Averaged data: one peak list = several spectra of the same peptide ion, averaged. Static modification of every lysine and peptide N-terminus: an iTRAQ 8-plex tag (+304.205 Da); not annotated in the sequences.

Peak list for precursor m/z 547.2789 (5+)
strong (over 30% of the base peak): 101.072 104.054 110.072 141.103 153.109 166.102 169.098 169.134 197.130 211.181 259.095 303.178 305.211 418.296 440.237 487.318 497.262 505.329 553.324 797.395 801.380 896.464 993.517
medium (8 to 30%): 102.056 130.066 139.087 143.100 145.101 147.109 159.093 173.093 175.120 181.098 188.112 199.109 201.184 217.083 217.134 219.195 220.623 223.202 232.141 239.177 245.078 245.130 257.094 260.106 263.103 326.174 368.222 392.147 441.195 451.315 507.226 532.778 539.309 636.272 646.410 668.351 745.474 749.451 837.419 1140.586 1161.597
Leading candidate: LSPFFDEMQATPAPVEDIHGAR 99%
Mods: only the fixed ones
Elemental formula: C115[13C]7H186N31[15N]O37S
Calculated monoisotopic mass: 2731.3583 Da
Order not shown by the fragments: P3-F4, F5-E7, M8-T11, G20-A21
What each peak is:
101.072,Imm-Q
102.056,Imm-E
104.054,Imm-M
110.072,Imm-H
141.103,int(PA-CO)
145.101,int(AT-CO)
169.098,int(PA)
169.134,int(PV-CO)
173.093,int(AT)
175.120,y1
181.098,int(TP-H2O)
197.130,int(PV)
199.109,int(TP)
217.083,int(DE-CO)
217.134,int(PF-CO)
220.623,y4(2+)
245.078,int(DE)
245.130,int(PF)
260.106,int(MQ)
263.103,int(FD)
303.178,y3
305.211,whole tag
326.174,int(PVE)
392.147,int(FDE)
418.296,b1
440.237,y4
441.195,int(PVED)
487.318,b2-H2O
497.262,y9(2+)
505.329,b2
507.226,int(PFFD)
532.778,y10(2+)
553.324,y5
636.272,int(PFFDE)
668.351,y6
749.451,b4
797.395,y7
896.464,y8
993.517,y9
1140.586,b7
1161.597,y11

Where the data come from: The biological material was derived from Escherichia coli. Ion dissociation was performed by HCD.